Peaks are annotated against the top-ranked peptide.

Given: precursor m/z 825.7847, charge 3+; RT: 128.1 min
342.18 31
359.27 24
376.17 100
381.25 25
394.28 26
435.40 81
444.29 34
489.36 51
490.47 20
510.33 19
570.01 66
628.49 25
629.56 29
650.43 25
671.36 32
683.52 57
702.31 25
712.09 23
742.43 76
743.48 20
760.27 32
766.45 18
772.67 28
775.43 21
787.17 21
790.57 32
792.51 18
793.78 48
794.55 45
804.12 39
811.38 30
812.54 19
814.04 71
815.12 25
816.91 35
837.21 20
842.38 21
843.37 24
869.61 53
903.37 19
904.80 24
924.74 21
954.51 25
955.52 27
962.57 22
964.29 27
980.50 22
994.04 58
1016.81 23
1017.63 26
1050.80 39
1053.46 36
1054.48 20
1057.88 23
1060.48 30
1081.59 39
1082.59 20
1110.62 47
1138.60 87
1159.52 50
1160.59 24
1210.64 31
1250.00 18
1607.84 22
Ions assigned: 376.17 y(1)+ +K[TMT6plex], 489.36 y(2)+ +L, 342.18 y(3)++ +H[Carbamidomethyl], 869.61 y(4)+ +W, 435.40 y(4)++, 1081.59 y(6)+ +PD, 1138.60 y(7)+ +G, 570.01 y(7)++, 712.09 y(10)++ +GVQ, 903.37 y(14)++, 1016.81 y(16)++ +IN, 444.29 b(2)+ +[TMT6plex]-VD, 671.36 b(4)+ +IN, 742.43 b(5)+ +A, 954.51 b(7)+ +PD, 1053.46 b(8)+ +V, 1110.62 b(9)+ +G, 804.12 b(14)++, 994.04 b(16)++ +WH[Carbamidomethyl], 1050.80 b(17)++ +L, 359.27 y(1)-NH3+, 683.52 y(3)+ or y(9)++, 490.47 y(2)+ iso1, 743.48 b(5)+ iso1, 1054.48 b(8)+ iso1, 1082.59 y(6)+ iso1
Proposed peptide: [TMT6plex]-VDINAPDVGVQGPDWH[Carbamidomethyl]LK[TMT6plex], 90%
Elemental formula: C106[13C]8H177N27[15N]2O32 | Calculated mass: 2474.3324 Da | Mass error: -0.0 ppm | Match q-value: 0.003

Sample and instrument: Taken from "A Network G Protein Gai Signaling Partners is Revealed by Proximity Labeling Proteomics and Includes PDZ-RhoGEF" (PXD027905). Sampled organism(s): Homo sapiens. The sample was digested using trypsin. For these measurements the instrument was Orbitrap Fusion and fragmentation was done by CID. Fragment masses are of low resolution, good to about 0.5 m/z.